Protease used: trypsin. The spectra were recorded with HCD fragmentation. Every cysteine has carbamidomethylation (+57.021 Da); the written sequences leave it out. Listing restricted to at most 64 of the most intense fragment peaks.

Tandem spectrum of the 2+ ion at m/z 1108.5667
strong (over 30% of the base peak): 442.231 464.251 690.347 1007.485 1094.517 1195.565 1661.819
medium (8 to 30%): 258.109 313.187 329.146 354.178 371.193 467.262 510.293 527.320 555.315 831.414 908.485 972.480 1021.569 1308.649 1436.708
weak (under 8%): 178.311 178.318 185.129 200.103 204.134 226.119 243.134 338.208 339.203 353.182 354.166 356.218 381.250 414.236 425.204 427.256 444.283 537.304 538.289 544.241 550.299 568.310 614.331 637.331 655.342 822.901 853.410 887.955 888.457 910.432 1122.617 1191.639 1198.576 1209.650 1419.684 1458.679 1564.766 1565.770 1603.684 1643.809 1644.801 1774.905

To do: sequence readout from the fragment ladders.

The 2+ precursor at m/z 1108.5667 corresponds to a neutral mass of 2215.119 Da.

Here is the y series, read from the C-terminus and starting from water plus a proton (19.018):
y2 204.134: +185.116 = a gap that could be G + K
y4 464.251: +260.117 = a gap that could be L/I + M(+15.99), or P + Y
y6 690.347: +226.096 = a gap that could be E + P
y7 853.410: +163.063 = Y
y8 910.432: +57.022 = G
y9 1007.485: +97.053 = P
y10 1094.517: +87.032 = S
y11 1195.565: +101.048 = T
y12 1308.649: +113.084 = L/I
y13 1436.708: +128.059 = Q
y14 1564.766: +128.058 = Q
y15 1661.819: +97.053 = P
y16 1774.905: +113.086 = L/I
The whole peptide (MH+) lies 441.22 above the last y ion, matching a gap, left open

Take a proton (1.007) as the start and read the b series from the N-terminus:
b2 185.129: +184.122 = a gap that could be A + L/I
b3 313.187: +128.058 = Q
b4 442.231: +129.044 = E
b5 555.315: +113.084 = L/I
b? 908.485: +353.170 = a gap, left open
b? 1021.569: +113.084 = L/I
b? 1122.617: +101.048 = T
b? 1209.650: +87.033 = S

Combined: <gap 184.122>QELPQQLTSPGY<gap 226.096><gap 260.117><gap 185.116>. These steps give only the mass of each gap. L = Leu or Ile.

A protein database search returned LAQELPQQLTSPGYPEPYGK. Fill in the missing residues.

184.122 = LA (calculated 184.121)
226.096 = PE (calculated 226.095)
260.117 = PY (calculated 260.116)
185.116 = GK (calculated 185.116)
The whole peptide comes to 2215.116 Da, against 2215.119 measured.

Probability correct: 99%
Interpreted peaks:
y2 204.13
y4 464.25
y6 690.35
y7 853.41
y8 910.43
y9 1007.49
y10 1094.52
y11 1195.57
y12 1308.65
y13 1436.71
y14 1564.77
y15 1661.82
y15(2+) 831.41
y16 1774.91
y16(2+) 887.96
b2 185.13
b3 313.19
b4 442.23
b5 555.32
b8 908.49
b9 1021.57
b10 1122.62
b11 1209.65
y13-NH3 1419.68
y15-H2O 1643.81
y15-NH3 1644.80
y15-NH3(2+) 822.90
b4-NH3 425.20
b5-H2O 537.30
b5-NH3 538.29
b11-H2O 1191.64
a4 414.24
a5 527.32
int(AQ) 200.10
int(PQ) 226.12
int(EL) 243.13
int(QE) 258.11
int(AQE) 329.15
int(LPQ) 339.20
int(QEL-H2O) 353.18
int(PQQ) 354.18
int(QEL) 371.19
int(LPQQ) 467.26
int(PGYPE) 544.24
int(PQQLT) 568.31
int(PQQLTS) 655.34
y16(2+) iso1 888.46
y14 iso1 1565.77